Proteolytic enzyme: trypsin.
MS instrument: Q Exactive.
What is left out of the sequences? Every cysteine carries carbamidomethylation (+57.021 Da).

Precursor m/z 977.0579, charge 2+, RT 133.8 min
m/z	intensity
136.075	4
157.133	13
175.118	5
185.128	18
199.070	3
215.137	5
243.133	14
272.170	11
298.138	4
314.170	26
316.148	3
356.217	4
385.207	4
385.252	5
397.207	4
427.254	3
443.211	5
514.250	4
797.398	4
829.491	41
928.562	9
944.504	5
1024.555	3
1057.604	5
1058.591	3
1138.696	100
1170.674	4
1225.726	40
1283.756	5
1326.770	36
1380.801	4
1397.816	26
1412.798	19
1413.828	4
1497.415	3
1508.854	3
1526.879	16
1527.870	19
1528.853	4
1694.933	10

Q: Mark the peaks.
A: 157.133 a2+, 175.118 y1+, 185.128 b2+, 215.137 int(LE-CO), 243.133 int(LE), 272.170 y2+, 314.170 b3+, 356.217 int(LEL), 385.252 y3+, 427.254 b4+, 443.211 int(ELEA), 797.398 b8-H2O+, 829.491 y7+, 928.562 y8+, 1138.696 y10+, 1225.726 y11+, 1326.770 y12+, 1397.816 y13+, 1508.854 y14-H2O+

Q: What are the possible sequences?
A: ALELEATSPIVPFTVIPR 0.99

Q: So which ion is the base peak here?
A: m/z 1138.696 is identified as y10+, representing the last 10 residues (PIVPFTVIPR), charge 1+.

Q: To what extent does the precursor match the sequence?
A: The error is +1.5 ppm relative to the theoretical m/z of 977.0564.

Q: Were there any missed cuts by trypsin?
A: The peptide contains none.

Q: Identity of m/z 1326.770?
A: m/z 1326.770 is identified as y12+, representing the last 12 residues (TSPIVPFTVIPR), charge 1+.